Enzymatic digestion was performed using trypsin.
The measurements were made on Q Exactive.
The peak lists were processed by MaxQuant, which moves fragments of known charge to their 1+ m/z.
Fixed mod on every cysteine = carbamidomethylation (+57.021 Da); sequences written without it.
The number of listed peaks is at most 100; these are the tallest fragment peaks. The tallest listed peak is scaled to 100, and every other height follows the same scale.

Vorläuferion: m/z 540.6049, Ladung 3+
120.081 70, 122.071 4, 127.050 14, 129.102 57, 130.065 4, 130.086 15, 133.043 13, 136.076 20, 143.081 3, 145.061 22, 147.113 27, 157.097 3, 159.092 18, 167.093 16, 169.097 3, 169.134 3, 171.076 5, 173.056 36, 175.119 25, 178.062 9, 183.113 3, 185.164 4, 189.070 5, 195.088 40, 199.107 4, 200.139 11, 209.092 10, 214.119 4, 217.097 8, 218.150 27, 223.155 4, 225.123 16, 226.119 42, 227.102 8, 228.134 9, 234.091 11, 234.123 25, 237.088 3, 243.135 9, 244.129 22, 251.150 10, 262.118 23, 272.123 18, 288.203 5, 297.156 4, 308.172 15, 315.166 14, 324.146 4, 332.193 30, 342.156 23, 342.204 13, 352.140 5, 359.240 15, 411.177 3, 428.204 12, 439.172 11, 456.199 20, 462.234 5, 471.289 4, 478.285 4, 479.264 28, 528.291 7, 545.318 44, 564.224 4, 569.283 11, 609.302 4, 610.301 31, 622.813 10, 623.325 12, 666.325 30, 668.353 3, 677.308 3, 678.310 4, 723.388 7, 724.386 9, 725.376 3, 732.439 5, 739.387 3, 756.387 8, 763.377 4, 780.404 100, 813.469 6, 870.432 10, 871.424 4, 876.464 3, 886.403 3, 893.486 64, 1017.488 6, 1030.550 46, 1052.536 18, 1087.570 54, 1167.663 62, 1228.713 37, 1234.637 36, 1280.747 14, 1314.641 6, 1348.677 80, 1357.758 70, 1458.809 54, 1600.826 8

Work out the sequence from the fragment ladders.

With m/z 540.6049 and charge 3+, the precursor has a neutral mass of 1618.793 Da.

y ions in order from the C-terminus, measured from water plus a proton (19.018):
y1 147.113: +128.095 = K
y2 218.150: +71.037 = A
y3 332.193: +114.043 = N
y4 479.264: +147.071 = F
y5 610.301: +131.037 = M
y6 723.388: +113.087 = L/I
y7 780.404: +57.016 = G
y8 893.486: +113.082 = L/I
y9 1030.550: +137.064 = H
y10 1087.570: +57.020 = G
y11 1234.637: +147.067 = F
y12 1348.677: +114.040 = N
From the final y ion to the whole peptide (MH+): 271.12 = a gap that could be D + R

b series, N-terminal residue first, counted from a proton (1.007):
b2 173.056: +172.049 = a gap that could be D + G
b3 272.123: +99.067 = V

What the steps support is <gap 172.049>VNFGHLGLMFNAK; they leave the rest open. L = Leu or Ile.

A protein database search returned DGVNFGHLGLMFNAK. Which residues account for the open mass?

172.049 = DG (calculated 172.048)
Calculated mass 1618.793 Da; observed 1618.793 Da.

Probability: 0.99
What each peak is:
147.113	y1
218.150	y2
332.193	y3
479.264	y4
610.301	y5
723.388	y6
780.404	y7
893.486	y8
1030.550	y9
1087.570	y10
1234.637	y11
1348.677	y12
724.386	y13 2+
173.056	b2
272.123	b3
129.102	y1-H2O
130.086	y1-NH3
200.139	y2-H2O
315.166	y3-NH3
462.234	y4-NH3
763.377	y7-NH3
876.464	y8-NH3
666.325	y12-NH3 2+
145.061	a2
244.129	a3
157.097	GV internal
167.093	GH-CO internal
195.088	GH internal
214.119	VN internal
223.155	HL-CO internal
234.123	NF-CO internal
251.150	HL internal
262.118	NF internal
308.172	GHL internal
342.156	FGH internal
456.199	NFGH internal
120.081	imm F